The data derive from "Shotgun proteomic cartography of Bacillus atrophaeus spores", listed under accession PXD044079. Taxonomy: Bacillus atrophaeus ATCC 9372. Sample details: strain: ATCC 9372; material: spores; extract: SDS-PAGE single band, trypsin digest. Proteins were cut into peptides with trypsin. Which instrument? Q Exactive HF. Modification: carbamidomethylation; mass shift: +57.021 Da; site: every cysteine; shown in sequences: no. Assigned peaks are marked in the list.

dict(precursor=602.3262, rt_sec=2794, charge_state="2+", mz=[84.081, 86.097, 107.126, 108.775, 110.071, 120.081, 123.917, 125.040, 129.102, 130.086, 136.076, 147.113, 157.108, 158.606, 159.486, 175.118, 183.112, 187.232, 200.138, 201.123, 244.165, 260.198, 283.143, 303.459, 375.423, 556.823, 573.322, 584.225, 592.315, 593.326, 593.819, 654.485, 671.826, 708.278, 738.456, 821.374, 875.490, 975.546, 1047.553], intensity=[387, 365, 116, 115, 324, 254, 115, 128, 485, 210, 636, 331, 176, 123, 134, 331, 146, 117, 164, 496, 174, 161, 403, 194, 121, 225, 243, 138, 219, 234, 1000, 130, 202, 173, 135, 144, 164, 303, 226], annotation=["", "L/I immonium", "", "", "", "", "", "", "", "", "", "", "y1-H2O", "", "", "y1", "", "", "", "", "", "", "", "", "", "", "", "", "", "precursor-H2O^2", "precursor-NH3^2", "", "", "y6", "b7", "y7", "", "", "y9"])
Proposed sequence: RILIAGNMCR
Estimated probability: 99%
PTMs: only the fixed ones
Formula: C49H90N18O13S2
Share of listed intensity explained: 29%